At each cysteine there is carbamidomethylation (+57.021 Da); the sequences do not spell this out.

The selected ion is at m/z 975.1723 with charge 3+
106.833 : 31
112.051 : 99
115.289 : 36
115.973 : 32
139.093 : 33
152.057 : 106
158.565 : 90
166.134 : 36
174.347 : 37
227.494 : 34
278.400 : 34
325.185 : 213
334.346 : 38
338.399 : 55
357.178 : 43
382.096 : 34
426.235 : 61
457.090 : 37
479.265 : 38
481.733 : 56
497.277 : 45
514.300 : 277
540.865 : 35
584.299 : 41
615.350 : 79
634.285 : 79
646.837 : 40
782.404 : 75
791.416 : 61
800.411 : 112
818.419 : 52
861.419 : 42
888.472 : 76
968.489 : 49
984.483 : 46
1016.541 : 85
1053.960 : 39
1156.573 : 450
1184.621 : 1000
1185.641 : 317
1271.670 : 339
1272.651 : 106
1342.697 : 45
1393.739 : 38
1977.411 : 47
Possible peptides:
#1 STPAPKETATTAPVQTASPAQTTATPAAGAK: 90%
Molecular formula: C124H207N35O46 | Explained intensity: 63% | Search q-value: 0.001 | Species: Escherichia coli | Neutral mass: 2922.495 Da | Cleavage: one end was not made by the enzyme | Residues the ladder does not order: S1-A4, P5-T10, T11-A12, P13-T16, P19-A20, T22-A24, P26-K31
Identified fragments:
m/z 1184.621: y13
m/z 1156.573: b12
m/z 1271.670: y14
m/z 514.300: y6
m/z 325.185: internal PVQ
m/z 1016.541: y11
m/z 615.350: y7
m/z 888.472: y10
m/z 782.404: b16-H2O^2
m/z 791.416: b16^2
m/z 426.235: internal APKE
m/z 818.419: b17-NH3^2
m/z 984.483: b10
m/z 1342.697: y15
m/z 497.277: y6-NH3
m/z 357.178: b4
m/z 584.299: y13-NH3^2

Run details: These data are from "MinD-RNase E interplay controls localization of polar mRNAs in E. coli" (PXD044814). Species of origin: Escherichia coli. The study asks which proteins localize E. coli mRNAs to the cell poles. Polar transcripts tagged with MS2 binding sites, or an untagged binding-site control, were expressed in a minicell-producing strain. Proteins bound to MS2-GFP were pulled down from purified minicells with anti-GFP and identified by LC-MS/MS. Sample details: strain: chi1488 (minicell-producing); material: minicells (cell poles); extract: anti-GFP pull-down of MS2-GFP-bound RNA, on-bead tryptic digest. For digestion, trypsin was used. The instrument in this experiment was Q Exactive Plus. Processing: isotope clusters collapsed and converted to charge 1; other peaks left as measured.